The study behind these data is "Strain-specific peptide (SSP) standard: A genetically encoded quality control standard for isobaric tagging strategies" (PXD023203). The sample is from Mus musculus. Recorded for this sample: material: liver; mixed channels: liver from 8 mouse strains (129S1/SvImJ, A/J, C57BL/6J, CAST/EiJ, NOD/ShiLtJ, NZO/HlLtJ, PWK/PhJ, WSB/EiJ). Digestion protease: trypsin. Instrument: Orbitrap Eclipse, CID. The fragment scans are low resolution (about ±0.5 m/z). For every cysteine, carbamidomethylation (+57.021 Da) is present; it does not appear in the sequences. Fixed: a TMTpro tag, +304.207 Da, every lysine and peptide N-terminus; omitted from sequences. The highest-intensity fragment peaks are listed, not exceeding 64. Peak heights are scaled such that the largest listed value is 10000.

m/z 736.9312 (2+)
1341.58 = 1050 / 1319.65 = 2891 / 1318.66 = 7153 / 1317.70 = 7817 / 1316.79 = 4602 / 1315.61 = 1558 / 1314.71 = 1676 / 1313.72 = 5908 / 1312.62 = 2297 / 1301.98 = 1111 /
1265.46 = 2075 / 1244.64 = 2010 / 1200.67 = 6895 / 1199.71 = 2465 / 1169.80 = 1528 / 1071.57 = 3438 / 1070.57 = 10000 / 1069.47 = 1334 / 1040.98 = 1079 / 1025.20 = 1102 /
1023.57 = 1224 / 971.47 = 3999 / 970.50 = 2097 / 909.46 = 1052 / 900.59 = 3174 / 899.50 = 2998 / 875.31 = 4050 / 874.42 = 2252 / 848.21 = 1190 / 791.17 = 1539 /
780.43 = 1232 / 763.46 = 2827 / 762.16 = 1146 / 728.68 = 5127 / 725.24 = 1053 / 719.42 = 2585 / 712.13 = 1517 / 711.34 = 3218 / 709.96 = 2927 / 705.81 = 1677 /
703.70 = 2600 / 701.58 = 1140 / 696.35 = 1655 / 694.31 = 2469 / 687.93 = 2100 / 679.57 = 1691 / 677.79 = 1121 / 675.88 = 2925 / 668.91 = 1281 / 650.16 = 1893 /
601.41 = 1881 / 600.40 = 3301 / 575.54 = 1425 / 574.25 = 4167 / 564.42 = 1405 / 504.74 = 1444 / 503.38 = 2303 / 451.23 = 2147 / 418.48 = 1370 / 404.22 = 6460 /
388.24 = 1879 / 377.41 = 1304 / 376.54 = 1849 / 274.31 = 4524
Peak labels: 274.31 (y2), 404.22 (b1), 503.38 (b2), 574.25 (b3), 600.40 (b8++), 711.34 (b4), 728.68 (parent-NH3++), 762.16 (y6), 874.42 (b5), 899.50 (y7), 970.50 (y8), 971.47 (b6), 1069.47 (y9), 1070.57 (b7), 1071.57 (b7 13C), 1199.71 (b8)
Plausible peptides:
#1 VVAHYPVEVR [0.99]
Precursor mass error: +0.4 ppm
Matched intensity: 35%
Bond coverage: 8 of 9
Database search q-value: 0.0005
Protein match: L-gulonolactone oxidase (Gulo, P58710)
Protein positions: 333-342
Order not shown by the fragments: V9-R10